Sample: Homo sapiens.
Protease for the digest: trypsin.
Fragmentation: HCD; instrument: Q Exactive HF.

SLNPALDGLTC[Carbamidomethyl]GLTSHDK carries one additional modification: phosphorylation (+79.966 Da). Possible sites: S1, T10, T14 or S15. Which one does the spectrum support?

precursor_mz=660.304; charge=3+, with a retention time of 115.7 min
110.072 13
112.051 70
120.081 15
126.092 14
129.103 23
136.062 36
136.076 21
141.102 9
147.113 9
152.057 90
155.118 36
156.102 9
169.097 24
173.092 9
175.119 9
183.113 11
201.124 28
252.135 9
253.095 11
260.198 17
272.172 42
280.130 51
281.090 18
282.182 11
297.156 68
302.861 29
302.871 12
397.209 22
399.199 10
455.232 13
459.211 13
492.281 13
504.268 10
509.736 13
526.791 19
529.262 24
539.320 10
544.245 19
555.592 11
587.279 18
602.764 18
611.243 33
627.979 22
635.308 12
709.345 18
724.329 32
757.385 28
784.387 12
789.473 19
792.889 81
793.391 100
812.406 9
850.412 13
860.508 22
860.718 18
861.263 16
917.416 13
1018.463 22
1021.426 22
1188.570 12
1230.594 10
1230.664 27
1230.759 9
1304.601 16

b2 at 281.090, y15++ at 792.889 and y9 at 1018.463: consistent with S1, not with T10. The site that agrees with y7 at 757.385, y15++ at 792.889 and y9 at 1018.463 is S1 and not T14. When tested against y7 at 757.385, y15++ at 792.889 and y9 at 1018.463, the placement at S1 holds and the placement at S15 does not. site: S1 | peptide: S[Phospho]LNPALDGLTC[Carbamidomethyl]GLTSHDK.

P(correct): 0.99
Fragment assignments:
mz,ion
793.391,y15++ isotope
792.889,y15++
297.156,b3-H3PO4
757.385,y7
129.103,y1-H2O
1018.463,y9
397.209,PALD internal
587.279,y5
281.090,b2
917.416,y8
509.736,y9++
110.072,imm(H)
459.211,y8++
1188.570,y11
183.113,b2-H3PO4
282.182,PAL internal
253.095,a2
399.199,y3
147.113,y1